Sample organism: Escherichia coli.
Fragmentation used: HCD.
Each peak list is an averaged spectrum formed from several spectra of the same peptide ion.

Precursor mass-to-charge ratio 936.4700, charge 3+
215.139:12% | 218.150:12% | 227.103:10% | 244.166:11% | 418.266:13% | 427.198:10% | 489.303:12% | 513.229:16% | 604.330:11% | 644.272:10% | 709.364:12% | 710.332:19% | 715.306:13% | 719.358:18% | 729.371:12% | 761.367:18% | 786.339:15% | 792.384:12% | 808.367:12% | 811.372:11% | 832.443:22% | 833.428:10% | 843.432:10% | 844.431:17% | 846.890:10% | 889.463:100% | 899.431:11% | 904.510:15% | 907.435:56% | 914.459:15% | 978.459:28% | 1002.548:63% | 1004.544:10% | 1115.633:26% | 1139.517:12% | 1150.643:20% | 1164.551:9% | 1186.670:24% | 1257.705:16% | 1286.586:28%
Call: GKFM(ox)QEAVPEGTGAMAAIIGLDDASIAK (0.99)
PTMs: oxidation on M4 | Chemical formula: C121H199N31O41S2 | Monoisotopic mass: 2806.3881 Da | Source protein: Malonyl CoA-acyl carrier protein transacylase (fabD, P0AAI9) | Taxon: Escherichia coli | Order not fixed by the main ion series: G1-A7, P9-A14, S25-I26, A27-K28
Identified fragments: 218.15 = y2, 418.27 = y4, 489.30 = y5, 604.33 = y6, 719.36 = y7, 832.44 = y8, 889.46 = y9, 1002.55 = y10, 1115.63 = y11, 1186.67 = y12, 1257.71 = y13, 808.37 = b7, 907.44 = b8, 710.33 = b14++, 811.37 = b16++, 846.89 = b17++, 843.43 = b8-CH4SO, 227.10 = internal PE, 513.23 = internal PEGTGA